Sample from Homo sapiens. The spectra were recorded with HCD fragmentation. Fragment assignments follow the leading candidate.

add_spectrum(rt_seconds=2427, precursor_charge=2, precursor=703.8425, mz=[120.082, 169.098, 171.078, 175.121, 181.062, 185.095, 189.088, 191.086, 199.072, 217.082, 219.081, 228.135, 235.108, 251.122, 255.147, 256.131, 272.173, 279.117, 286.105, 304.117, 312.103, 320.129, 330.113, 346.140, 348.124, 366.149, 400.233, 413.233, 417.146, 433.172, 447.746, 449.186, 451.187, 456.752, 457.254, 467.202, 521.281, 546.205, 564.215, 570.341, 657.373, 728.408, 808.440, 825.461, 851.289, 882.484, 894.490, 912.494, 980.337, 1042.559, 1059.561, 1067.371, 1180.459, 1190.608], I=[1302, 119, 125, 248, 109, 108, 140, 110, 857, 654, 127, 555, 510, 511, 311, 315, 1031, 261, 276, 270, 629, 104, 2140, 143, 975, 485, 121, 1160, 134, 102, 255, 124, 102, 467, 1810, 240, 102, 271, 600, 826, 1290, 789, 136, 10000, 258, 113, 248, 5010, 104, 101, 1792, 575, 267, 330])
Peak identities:
* 825.461 = y8
* 912.494 = y9
* 330.113 = b3-H2O
* 457.254 = y4
* 1059.561 = y10
* 120.082 = imm(F)
* 657.373 = y6
* 413.233 = y8++
* 272.173 = y2
* 348.124 = b3
* 199.072 = b2-H2O
* 570.341 = y5
* 728.408 = y7
* 217.082 = b2
* 564.215 = b5-H2O
* 251.122 = int(MF-CO)
* 235.108 = int(FS)
* 366.149 = int(SMF)
* 456.752 = y9++
* 1190.608 = y11
* 256.131 = int(SPA)
* 255.147 = y2-NH3
* 279.117 = int(MF)
* 447.746 = y9-H2O++
* 175.121 = y1
* 894.490 = y9-H2O
* 189.088 = a2
* 808.440 = y8-NH3
* 219.081 = int(SM)
* 400.233 = y3
* 169.098 = int(PA)
* 191.086 = int(SM-CO)
* 185.095 = int(SP)
* 320.129 = a3
* 521.281 = y10-H2O++
Suggested sequence: Q(+0.98)SMFSPASIGQPR
Conf.: 0.99
Elemental formula: C60H95N17O20S; Error: +3.2 ppm; Intensity explained: 89%; Backbone bonds with an ion: 11 of 12; Protein match: Nucleoporin NUP35 (NUP35, Q8NFH5); Protein positions: 134-146; Taxon: Homo sapiens; Order not fixed by the main ion series: Q1-S2